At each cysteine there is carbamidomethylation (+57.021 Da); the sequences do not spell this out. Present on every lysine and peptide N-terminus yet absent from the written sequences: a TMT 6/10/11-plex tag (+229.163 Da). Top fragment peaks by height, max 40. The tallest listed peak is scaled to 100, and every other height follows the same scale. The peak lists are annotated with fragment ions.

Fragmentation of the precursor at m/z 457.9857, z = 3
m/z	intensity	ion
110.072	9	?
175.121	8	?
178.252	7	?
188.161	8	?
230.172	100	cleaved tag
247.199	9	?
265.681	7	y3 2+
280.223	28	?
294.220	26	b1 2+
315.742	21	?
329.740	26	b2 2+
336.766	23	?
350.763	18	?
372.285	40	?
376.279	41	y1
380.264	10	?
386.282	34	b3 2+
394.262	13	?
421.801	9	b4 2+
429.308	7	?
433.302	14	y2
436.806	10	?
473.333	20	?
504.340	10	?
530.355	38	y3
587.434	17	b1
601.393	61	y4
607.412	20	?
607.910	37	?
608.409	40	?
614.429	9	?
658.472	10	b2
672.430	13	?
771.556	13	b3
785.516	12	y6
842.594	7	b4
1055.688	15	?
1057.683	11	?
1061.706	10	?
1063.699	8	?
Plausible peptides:
- KAIAPGK (high)
Modified residues: only the fixed ones; Explained intensity: 51%; Bond coverage: 6 of 6; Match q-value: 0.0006; Source protein: Sulfite reductase, dissimilatory-type alpha subunit (Dhaf_0252, B8G0Q1); Taxon: Desulfitobacterium hafniense; Observed mass: 1370.935 Da; Specificity: one end was not made by the enzyme

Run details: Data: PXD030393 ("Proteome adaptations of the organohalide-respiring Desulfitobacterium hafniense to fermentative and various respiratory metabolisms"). Species of origin: Desulfitobacterium hafniense DCB-2. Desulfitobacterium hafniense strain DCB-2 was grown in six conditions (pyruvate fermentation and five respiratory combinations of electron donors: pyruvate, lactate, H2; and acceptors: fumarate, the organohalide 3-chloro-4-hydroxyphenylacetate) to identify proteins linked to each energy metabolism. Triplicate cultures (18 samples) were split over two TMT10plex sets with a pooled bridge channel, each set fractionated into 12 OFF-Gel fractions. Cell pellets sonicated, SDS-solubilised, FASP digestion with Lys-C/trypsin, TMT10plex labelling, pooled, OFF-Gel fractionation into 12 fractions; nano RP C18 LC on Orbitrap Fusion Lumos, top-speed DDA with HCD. Proteolysis: trypsin. Precursors were fragmented using HCD; instrument: Orbitrap Fusion Lumos.